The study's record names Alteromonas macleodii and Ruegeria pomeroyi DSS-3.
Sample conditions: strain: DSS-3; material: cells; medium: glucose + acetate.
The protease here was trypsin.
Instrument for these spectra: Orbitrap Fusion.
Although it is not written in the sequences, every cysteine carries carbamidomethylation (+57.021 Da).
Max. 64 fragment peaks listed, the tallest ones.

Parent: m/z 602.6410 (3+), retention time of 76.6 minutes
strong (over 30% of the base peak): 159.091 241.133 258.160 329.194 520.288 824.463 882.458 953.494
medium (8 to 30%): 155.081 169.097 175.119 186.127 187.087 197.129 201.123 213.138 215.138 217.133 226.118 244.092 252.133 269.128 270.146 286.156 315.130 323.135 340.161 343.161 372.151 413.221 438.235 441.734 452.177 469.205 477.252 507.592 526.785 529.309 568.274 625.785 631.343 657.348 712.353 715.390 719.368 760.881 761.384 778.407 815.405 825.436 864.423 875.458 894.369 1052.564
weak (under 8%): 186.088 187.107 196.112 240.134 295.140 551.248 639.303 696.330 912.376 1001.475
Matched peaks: int. PG (155.081) | immonium W (159.091) | int. PA (169.097) | y1 (175.119) | int. AN (186.088) | int. VP (197.129) | int. PGA (226.118) | int. NE (244.092) | y4-NH3 2+ (252.133) | a2 (258.160) | b2 (286.156) | int. ANE (315.130) | int. PGAN (340.161) | int. NEV (343.161) | int. GANE (372.151) | y7 2+ (413.221) | y8 2+ (441.734) | int. PGANE (469.205) | y9 2+ (477.252) | y15 3+ (507.592) | y4 (520.288) | y10 2+ (526.785) | int. PGANEV (568.274) | y5 (657.348) | y14 2+ (712.353) | y15 2+ (760.881) | y15 2+ M+1 (761.384) | y7 (825.436) | y8 (882.458) | y9 (953.494) | y10 (1052.564)
Likeliest peptide: WVPGANEVAGPAHPFTR - 0.99
PTMs: none | Chemical formula: C83H120N24O22 | Mass error: +0.1 ppm | Intensity explained: 63% | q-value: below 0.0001 | Measured neutral mass: 1804.901 Da | Stretches of unproven order: W1-V2, G4-E7, P11-A12, P14-T16